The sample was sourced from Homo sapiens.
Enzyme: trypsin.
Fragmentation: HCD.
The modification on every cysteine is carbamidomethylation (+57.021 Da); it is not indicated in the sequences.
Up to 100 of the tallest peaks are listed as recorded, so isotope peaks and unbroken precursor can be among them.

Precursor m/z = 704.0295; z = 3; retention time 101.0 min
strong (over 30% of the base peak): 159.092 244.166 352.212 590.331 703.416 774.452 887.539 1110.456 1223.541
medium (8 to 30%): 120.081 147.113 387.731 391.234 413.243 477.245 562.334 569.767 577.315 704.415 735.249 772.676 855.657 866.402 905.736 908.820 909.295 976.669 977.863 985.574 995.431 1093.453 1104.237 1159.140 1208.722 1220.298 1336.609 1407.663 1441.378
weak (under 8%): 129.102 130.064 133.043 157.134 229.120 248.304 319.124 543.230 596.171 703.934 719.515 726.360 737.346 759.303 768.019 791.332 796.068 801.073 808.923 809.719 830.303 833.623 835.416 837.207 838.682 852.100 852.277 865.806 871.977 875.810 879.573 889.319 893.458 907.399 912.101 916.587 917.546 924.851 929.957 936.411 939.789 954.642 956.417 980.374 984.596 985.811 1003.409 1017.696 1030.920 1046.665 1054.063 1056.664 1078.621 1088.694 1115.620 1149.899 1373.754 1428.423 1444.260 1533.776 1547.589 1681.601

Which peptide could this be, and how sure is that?
PAGPPGILALLDEECWFPK
Probability: 0.99
Alternative assignments: none close

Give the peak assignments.
- 244.166: y2
- 590.331: b7
- 1110.456: y8
- 774.452: b9
- 1223.541: y9
- 887.539: b10
- 159.092: immonium W
- 477.245: b6
- 391.234: y3
- 562.334: a7
- 995.431: y7
- 1407.663: y11
- 120.081: immonium F
- 577.315: y4
- 147.113: y1
- 413.243: internal-ALLD
- 229.120: internal-LD
- 129.102: y1-H2O
- 1533.776: b15
- 133.043: immonium C(cam)
- 737.346: y5